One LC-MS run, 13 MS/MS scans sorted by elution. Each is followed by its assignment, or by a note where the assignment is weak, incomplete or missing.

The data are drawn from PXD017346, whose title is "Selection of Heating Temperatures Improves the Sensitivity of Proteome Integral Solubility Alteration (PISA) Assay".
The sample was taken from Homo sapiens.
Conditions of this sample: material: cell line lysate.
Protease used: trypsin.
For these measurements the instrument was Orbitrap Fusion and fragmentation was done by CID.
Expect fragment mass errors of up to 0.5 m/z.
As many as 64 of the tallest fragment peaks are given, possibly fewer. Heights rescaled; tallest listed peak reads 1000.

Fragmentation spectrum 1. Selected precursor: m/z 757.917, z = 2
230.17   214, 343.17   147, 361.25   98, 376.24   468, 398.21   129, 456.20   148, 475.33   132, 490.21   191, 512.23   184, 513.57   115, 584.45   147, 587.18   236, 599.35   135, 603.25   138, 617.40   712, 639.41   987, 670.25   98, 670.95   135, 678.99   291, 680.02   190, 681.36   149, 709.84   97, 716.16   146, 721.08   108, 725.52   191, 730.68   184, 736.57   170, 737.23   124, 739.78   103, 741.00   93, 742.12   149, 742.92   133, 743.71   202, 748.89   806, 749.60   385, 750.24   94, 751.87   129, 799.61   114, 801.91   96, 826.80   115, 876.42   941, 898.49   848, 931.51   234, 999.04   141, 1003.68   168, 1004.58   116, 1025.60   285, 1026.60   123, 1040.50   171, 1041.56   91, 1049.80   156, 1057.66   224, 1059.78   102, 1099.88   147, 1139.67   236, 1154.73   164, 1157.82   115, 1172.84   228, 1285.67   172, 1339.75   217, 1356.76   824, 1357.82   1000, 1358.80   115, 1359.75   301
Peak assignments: none
Candidate: unassigned

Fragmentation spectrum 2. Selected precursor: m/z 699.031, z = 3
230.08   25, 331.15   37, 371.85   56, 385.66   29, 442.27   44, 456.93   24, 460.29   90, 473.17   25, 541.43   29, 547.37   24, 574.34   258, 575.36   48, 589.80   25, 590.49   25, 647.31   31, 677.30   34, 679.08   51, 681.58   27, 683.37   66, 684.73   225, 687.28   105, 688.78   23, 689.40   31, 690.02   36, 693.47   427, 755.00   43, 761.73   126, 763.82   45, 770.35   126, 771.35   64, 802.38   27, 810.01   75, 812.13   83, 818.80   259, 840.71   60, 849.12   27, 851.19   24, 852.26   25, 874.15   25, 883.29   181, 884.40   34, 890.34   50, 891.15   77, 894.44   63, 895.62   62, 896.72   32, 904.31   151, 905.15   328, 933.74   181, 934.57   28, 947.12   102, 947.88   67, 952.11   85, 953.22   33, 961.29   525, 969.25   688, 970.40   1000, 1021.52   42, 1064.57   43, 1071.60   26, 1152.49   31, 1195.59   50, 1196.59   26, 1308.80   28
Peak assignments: none
Candidate: unassigned

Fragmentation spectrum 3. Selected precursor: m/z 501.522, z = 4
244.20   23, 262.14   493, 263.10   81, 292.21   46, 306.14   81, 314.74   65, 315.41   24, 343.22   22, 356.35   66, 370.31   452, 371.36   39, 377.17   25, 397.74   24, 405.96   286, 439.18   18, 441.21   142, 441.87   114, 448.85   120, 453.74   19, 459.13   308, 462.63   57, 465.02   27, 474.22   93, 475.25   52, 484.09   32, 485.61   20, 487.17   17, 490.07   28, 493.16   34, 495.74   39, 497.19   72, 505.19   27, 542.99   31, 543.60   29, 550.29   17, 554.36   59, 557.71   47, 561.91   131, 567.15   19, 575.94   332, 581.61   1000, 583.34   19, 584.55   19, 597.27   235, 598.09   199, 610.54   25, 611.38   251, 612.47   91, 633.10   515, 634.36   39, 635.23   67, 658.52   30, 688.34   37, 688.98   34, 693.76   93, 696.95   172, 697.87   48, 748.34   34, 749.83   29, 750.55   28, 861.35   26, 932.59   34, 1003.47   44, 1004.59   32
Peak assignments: none
Candidate: no confident match

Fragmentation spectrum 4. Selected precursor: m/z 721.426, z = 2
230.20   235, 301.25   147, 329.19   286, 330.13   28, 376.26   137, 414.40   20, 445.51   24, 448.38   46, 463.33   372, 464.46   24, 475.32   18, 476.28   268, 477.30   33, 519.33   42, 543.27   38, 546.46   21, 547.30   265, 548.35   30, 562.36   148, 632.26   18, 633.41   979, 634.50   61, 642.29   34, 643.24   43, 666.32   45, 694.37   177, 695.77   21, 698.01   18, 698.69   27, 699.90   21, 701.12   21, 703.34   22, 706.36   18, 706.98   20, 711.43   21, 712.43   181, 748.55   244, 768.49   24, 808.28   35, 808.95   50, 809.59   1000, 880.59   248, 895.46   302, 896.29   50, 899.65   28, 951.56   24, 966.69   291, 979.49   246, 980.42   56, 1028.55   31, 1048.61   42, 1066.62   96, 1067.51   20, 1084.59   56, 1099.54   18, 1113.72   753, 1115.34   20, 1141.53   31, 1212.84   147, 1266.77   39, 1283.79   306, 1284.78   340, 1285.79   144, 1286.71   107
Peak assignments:
  809.59 b5
  633.41 y4
  1113.72 y8
  463.33 y2
  895.46 y6
  966.69 y7
  329.19 b1
  476.28 b2
  547.30 b3
  880.59 b6
  979.49 b7
  748.55 y5
  712.43 precursor-H2O++
  694.37 b4
  562.36 y3
  301.25 a1
  376.26 y1
  1066.62 b8
  634.50 y4 iso1
  980.42 b7 iso1
  896.29 y6 iso1
  666.32 a4
  519.33 a3
  1048.61 b8-H2O
  477.30 b2 iso1
  548.35 b3 iso1
  464.46 y2 iso1
  951.56 a7
  1067.51 b8 iso1
Candidate: [TMT6plex]-VFAFDAVSK[TMT6plex] - secure
Intensity explained: 76%

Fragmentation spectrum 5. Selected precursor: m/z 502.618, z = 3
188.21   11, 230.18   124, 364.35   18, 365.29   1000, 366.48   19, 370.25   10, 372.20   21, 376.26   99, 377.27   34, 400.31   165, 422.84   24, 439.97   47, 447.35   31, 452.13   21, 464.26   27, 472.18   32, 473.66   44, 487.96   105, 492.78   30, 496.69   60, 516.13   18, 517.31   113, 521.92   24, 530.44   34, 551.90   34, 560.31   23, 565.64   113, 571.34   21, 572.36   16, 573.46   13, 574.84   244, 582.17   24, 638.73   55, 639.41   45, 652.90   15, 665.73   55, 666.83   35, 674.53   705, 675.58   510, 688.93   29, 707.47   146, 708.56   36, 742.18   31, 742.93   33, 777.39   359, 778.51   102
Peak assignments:
  400.31 b5++
  707.47 y4
  565.64 y8++ or b8++
  376.26 y1
  708.56 y4 iso1
  530.44 b7++
  447.35 y2
  464.26 b2
  422.84 y5++
  560.31 y3
Candidate: [TMT6plex]-FSPTDFLAK[TMT6plex] with a sodium ion in place of a proton (+21.982 Da) (unlocalised) - uncertain

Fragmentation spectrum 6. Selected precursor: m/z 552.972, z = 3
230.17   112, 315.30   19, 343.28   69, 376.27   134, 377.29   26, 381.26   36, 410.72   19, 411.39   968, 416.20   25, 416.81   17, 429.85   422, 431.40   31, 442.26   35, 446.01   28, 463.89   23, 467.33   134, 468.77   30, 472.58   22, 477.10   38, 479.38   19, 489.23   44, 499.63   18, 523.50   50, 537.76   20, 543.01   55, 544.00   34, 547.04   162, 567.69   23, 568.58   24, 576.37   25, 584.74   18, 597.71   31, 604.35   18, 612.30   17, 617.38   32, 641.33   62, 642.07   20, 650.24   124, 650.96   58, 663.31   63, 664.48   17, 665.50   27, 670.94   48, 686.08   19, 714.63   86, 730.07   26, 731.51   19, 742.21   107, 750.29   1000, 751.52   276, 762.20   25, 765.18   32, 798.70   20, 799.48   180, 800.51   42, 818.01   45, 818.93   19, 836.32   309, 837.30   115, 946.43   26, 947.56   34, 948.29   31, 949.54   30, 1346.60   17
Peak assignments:
  429.85 b6++
  799.48 y4
  547.04 precursor-H2O+++
  376.27 y1
  641.33 b9++
  670.94 y9++
  800.51 y4 iso1
  468.77 y5++
  377.29 y1 iso1
  567.69 b8++
Candidate: [TMT6plex]-SFSLGDIYFK[TMT6plex], carrying a sodium ion in place of a proton (+21.982 Da) at an undetermined site - uncertain

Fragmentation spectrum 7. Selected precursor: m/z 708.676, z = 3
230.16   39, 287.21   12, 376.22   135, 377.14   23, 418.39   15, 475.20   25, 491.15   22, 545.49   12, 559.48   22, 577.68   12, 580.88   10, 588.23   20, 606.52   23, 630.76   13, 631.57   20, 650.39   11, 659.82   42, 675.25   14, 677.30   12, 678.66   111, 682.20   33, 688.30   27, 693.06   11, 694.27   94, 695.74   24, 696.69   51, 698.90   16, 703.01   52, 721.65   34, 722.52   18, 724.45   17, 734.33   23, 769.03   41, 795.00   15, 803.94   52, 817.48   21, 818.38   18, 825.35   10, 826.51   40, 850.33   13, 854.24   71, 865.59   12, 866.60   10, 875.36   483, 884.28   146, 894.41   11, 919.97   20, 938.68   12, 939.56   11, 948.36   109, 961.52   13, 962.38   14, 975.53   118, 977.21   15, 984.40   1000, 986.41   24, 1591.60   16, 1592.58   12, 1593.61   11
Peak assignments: none
Candidate: no reliable match

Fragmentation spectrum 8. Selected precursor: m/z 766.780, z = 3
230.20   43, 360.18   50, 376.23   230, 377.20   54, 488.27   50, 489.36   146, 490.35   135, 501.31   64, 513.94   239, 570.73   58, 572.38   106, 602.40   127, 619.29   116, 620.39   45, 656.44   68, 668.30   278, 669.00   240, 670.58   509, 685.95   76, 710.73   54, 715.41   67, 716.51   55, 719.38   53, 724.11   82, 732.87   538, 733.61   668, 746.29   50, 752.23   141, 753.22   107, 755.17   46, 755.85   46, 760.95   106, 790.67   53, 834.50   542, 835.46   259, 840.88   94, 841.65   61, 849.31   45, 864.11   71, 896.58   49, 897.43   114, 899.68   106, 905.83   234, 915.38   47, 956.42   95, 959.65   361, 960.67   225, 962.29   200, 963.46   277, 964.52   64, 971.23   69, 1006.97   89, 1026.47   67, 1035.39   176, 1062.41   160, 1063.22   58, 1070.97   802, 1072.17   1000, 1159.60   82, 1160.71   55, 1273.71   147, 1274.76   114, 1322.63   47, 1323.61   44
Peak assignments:
  834.50 b6
  732.87 y10++
  670.58 b10++
  959.65 y6
  668.30 y9++
  963.46 b7
  835.46 b6 iso1
  905.83 b14++
  376.23 y1
  960.67 y6 iso1
  962.29 b15++
  489.36 y2
  602.40 y3
  899.68 y13++
  760.95 precursor-H2O+++
  572.38 b4
  956.42 y14++
  1006.97 y15++
  724.11 y10-H2O++
  864.11 y12++
  715.41 y4
  501.31 b3
  964.52 b7 iso1
  377.20 y1 iso1
  719.38 b5
  790.67 y11++
  360.18 a2
  896.58 b14-H2O++
  1322.63 b10-NH3
  1323.61 b10-NH3 iso1
Candidate: [TMT6plex]-GTLAFDEYGRPFLIIK[TMT6plex] - secure
Intensity explained: 49%

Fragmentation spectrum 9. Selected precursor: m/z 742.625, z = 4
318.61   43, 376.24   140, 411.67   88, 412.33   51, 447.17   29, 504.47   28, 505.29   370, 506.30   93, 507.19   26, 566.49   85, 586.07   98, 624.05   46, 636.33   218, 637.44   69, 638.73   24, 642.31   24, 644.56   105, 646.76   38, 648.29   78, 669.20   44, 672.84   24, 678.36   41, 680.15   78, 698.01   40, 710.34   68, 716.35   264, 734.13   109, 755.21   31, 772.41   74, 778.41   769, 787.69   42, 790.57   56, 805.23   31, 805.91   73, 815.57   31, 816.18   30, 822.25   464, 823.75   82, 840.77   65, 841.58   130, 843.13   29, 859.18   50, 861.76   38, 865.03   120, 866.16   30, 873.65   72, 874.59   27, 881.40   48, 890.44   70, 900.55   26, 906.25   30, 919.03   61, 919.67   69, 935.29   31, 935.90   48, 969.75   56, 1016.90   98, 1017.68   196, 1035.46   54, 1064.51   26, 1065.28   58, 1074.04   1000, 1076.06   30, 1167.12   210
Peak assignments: none
Candidate: unassigned

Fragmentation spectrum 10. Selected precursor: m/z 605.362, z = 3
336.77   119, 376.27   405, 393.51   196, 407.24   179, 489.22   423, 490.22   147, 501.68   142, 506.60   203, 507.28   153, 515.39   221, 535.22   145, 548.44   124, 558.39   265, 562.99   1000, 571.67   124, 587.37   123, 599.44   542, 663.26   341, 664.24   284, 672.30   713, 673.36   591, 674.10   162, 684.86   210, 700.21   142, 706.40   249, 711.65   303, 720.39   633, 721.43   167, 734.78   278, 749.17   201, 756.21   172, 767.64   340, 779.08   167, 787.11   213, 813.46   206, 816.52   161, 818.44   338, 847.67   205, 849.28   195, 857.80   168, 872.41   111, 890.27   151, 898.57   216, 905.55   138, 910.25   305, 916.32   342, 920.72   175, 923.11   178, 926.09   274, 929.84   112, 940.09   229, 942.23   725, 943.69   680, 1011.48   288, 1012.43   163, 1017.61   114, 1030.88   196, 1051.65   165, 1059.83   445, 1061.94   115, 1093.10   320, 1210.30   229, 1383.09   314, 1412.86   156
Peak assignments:
  562.99 b8-H2O++
  942.23 b6
  672.30 y4
  720.39 b11++
  599.44 precursor-H2O+++
  489.22 y2
  376.27 y1
  663.26 b10++
  1011.48 b7-H2O
  558.39 y3
  515.39 b7++
  813.46 b5
  1012.43 b7-H2O iso1
  490.22 y2 iso1
  501.68 y7++
  700.21 b4
  571.67 b8++
  587.37 b3
  336.77 y4++
  872.41 y6
Candidate: [TMT6plex]-LEDILESINS[Dehydrated]IK[TMT6plex] - probable
Intensity explained: 40%

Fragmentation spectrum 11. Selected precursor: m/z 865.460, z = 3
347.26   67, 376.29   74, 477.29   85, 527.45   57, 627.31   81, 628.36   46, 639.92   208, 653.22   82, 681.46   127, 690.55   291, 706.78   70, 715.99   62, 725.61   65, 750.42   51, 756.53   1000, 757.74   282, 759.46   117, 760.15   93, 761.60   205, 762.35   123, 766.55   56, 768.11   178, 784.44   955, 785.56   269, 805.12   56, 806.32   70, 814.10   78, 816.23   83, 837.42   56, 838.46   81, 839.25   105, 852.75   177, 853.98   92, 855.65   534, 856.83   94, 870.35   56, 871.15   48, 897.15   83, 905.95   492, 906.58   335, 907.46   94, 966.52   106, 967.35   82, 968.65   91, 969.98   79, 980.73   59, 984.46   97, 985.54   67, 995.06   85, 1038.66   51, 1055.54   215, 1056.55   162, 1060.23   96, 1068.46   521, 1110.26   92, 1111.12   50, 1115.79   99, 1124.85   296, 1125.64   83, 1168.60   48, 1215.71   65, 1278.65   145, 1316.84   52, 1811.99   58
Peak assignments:
  756.53 b5
  784.44 y7
  855.65 y8
  1068.46 b19++
  905.95 b16++
  1124.85 b20++
  690.55 b12++
  785.56 y7 iso1
  1055.54 y10
  639.92 b11++
  761.60 b13-H2O++
  1056.55 y10 iso1
  1278.65 b11
  681.46 b12-H2O++
  1115.79 b20-H2O++
  856.83 y8 iso1
  968.65 y9
  897.15 b16-H2O++
  838.46 y8-NH3
  627.31 b4
  347.26 y3
  1215.71 y11
  837.42 y8-H2O
  805.12 b14-H2O++
  870.35 b15++
  766.55 y7-H2O
  1316.84 y12
  1038.66 y10-NH3
  1168.60 b21++
Candidate: [TMT6plex]-ALNVEPD[Dehydrated]GTGLTC[Carbamidomethyl]SLAPNIISQL - outside chance; or [TMT6plex]-ALNVEPDGT[Dehydrated]GLTC[Carbamidomethyl]SLAPNIISQL - outside chance
The peaks do not settle the modification site.

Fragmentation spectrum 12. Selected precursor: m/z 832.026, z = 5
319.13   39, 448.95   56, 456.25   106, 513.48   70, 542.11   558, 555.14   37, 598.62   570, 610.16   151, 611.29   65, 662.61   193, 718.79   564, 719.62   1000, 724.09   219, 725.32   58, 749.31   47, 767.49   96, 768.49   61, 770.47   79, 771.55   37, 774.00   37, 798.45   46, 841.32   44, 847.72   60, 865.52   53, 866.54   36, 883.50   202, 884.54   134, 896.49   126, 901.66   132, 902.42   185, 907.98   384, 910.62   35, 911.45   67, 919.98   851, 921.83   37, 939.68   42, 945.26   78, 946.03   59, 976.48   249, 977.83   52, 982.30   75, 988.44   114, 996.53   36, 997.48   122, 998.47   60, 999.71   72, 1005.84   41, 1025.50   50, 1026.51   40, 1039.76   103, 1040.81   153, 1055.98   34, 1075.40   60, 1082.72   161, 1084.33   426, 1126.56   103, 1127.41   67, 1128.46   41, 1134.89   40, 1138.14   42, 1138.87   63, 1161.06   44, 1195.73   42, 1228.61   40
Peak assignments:
  598.62 b9++
  718.79 b11++
  542.11 b8++
  724.09 y5
  662.61 b10++
  1082.72 b8
  610.16 y4
  896.49 b6
  997.48 y7
  456.25 b2
  1039.76 b18++ or y17++
  1126.56 y8
  767.49 b5
  1127.41 y8 iso1
  611.29 y4 iso1
  768.49 b5 iso1
  998.47 y7 iso1
  1025.50 b7
  1195.73 b9
  1026.51 b7 iso1
  319.13 y2
Candidate: [TMT6plex]-IIPTLEEGLQLPSPTATSQLPLESDAVEC[Carbamidomethyl]LNYQHY - probable
Intensity explained: 39%

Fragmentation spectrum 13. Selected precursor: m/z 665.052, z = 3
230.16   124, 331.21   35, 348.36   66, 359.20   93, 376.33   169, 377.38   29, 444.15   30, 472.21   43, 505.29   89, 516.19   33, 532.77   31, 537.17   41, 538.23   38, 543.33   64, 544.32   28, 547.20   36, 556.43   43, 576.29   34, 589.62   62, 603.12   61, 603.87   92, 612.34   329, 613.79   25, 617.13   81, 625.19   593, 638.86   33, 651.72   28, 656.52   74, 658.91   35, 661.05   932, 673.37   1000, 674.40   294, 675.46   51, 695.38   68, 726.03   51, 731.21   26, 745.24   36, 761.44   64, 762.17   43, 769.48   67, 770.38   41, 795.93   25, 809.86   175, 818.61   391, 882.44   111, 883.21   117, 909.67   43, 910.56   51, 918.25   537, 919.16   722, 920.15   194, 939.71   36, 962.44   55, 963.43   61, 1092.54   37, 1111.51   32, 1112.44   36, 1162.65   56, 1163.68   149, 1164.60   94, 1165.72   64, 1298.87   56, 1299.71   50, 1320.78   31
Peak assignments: none
Candidate: none found